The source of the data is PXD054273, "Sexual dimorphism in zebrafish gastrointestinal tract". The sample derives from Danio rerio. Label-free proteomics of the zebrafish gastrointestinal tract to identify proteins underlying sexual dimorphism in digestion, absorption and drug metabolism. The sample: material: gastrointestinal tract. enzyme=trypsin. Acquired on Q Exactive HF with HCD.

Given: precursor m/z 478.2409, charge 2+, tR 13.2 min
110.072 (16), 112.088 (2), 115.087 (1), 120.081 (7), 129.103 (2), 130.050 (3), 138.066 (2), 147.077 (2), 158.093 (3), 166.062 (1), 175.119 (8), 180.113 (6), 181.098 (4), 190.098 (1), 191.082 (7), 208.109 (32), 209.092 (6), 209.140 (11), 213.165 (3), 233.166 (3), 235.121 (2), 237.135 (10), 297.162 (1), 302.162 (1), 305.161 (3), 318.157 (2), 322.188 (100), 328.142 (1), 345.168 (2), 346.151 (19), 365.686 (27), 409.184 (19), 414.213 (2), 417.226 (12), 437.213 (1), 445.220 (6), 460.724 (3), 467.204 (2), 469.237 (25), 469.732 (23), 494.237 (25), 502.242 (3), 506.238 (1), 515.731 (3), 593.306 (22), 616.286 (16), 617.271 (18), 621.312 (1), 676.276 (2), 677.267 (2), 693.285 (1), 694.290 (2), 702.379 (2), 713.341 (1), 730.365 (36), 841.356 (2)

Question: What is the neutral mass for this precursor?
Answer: First m/z − 1.00728, then × 2: 954.467 Da.

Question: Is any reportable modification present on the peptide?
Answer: No, none to report.

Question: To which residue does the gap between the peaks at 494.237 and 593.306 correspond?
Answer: The gap amounts to 99.069; the matching residue is valine (V) at residue mass 99.068.

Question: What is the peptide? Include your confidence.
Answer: QPHVGDFR 0.99

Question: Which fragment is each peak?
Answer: 110.072 = immonium H; 112.088 = immonium R-NH3; 120.081 = immonium F; 158.093 = y1-NH3; 175.119 = y1; 208.109 = b2-H2O; 209.092 = b2-NH3; 209.140 = int HV-CO; 235.121 = int PH; 237.135 = int HV; 305.161 = y2-NH3; 322.188 = y2; 345.168 = b3-H2O; 346.151 = b3-NH3; 365.686 = y6++; 409.184 = int HVGD; 414.213 = y7++; 437.213 = y3; 445.220 = b4-NH3; 469.237 = precursor-H2O++; 469.732 = precursor-NH3++; 494.237 = y4; 502.242 = b5-NH3; 506.238 = int PHVGD; 593.306 = y5; 616.286 = b6-H2O; 617.271 = b6-NH3; 713.341 = y6-NH3; 730.365 = y6

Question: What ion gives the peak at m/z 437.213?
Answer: The peak at m/z 437.213 comes from y3, that is, the last 3 residues (DFR), charge 1+.

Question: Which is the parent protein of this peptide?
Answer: Proteasome activator complex subunit 1 (psme1, Q9PTH5), residues 188 to 195.

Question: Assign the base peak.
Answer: It is y2 at m/z 322.188: the last 2 residues (FR), charge 1+.

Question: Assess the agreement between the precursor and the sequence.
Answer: The m/z calculates to 478.2409, so the error is +0.1 ppm.